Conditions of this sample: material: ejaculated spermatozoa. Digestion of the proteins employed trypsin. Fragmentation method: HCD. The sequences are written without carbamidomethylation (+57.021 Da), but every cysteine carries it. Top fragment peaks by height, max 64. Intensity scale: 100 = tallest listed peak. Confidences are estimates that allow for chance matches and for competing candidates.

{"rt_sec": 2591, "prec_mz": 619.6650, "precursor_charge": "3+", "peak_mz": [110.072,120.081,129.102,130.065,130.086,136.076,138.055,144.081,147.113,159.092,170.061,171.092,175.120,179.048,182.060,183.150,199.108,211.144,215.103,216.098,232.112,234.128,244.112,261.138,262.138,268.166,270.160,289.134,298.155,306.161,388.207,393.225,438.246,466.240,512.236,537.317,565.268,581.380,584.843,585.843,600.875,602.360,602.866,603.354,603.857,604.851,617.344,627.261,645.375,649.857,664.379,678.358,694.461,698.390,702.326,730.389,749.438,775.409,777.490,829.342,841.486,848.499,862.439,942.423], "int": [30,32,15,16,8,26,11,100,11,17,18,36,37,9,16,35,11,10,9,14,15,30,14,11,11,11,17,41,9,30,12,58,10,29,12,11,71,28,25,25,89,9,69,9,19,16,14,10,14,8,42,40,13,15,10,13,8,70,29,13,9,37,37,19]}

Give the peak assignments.
175.120 is y1 +R | 393.225 is y3 +AF | 565.268 is y5 +GD | 678.358 is y6 +I | 775.409 is y7 +P | 388.207 is y7++ | 862.439 is y8 +S | 216.098 is b2 +SQ | 466.240 is b4 +LH | 664.379 is b6 +VV | 848.499 is b8 +LA | 438.246 is a4 | 268.166 is int(PIG) | 110.072 is imm. H | 120.081 is imm. F

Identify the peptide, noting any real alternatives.
SQLHVVLAM(ox)SPIGDAFR - very likely, 90%

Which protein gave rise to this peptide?
Dynein axonemal heavy chain 7 (DNAH7, Q8WXX0), residues 2467 to 2483.